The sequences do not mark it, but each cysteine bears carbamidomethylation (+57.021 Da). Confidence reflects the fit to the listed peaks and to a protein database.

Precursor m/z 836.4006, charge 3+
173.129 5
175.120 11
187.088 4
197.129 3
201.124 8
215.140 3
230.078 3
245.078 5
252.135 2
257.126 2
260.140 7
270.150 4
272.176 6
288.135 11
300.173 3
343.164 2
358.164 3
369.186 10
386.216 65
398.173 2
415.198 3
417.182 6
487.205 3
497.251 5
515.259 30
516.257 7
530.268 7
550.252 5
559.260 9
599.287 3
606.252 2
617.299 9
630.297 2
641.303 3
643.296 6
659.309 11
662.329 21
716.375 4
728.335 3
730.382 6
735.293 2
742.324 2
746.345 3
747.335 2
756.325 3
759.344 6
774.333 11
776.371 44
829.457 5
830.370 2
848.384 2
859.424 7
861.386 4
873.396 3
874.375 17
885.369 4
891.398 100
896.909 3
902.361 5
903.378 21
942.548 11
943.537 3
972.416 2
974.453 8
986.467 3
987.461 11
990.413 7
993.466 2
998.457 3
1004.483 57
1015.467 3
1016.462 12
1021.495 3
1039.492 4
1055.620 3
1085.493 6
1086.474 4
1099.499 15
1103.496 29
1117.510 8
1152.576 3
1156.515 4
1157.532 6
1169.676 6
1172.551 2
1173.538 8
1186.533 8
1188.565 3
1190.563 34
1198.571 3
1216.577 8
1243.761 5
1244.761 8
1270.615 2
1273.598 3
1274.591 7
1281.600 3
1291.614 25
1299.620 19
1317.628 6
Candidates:
1. ISPATM[Oxidation]LEDEITWLDNFEPNR	99%
Molecular formula: C110H167N27O38S; Monoisotopic mass: 2506.1686 Da; Share of listed intensity explained: 73%; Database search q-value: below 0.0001
Fragment ions:
y1 175.120
y3 386.216
y4 515.259
y5 662.329
y6 776.371
y7 891.398
y8 1004.483
y9 1190.563
y10 1291.614
b2 201.124
b6 617.299
b7 730.382
b8 859.424
b9 974.453
b10 1103.496
b11 1216.577
b12 1317.628
y3-NH3 369.186
y4-H2O 497.251
y6-NH3 759.344
y7-H2O 873.396
y7-NH3 874.375
y8-H2O 986.467
y8-NH3 987.461
y9-H2O 1172.551
y9-NH3 1173.538
y10-H2O 1273.598
y10-NH3 1274.591
b6-H2O 599.287
b10-CH4SO 1039.492
b10-H2O 1085.493
b11-CH4SO 1152.576
b11-H2O 1198.571
b12-H2O 1299.620
a2 173.129
internal IT-H2O 197.129
internal IT 215.140
internal DN 230.078
internal ED 245.078
internal TW-CO 260.140
internal WL-CO 272.176
internal TW 288.135
internal WL 300.173
internal LDN 343.164
internal LED 358.164
internal WLD 415.198
internal PATM[Oxidation] 417.182
internal LEDE 487.205
internal PATM[Oxidation]L 530.268
internal PATM[Oxidation]LE 659.309

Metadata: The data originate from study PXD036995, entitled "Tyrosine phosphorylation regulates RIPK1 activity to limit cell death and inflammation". Organism: Homo sapiens. Experimental condition: strain: HEK293T; material: cells; genotype: overexpression of Flag-tagged human RIPK1; treatment: anti-Flag pull-down of Flag-RIPK1; extract: anti-Flag immunoprecipitate, in-gel tryptic digest. Proteins were digested with trypsin. Peptides were fragmented with HCD and the spectra were recorded on Orbitrap Fusion.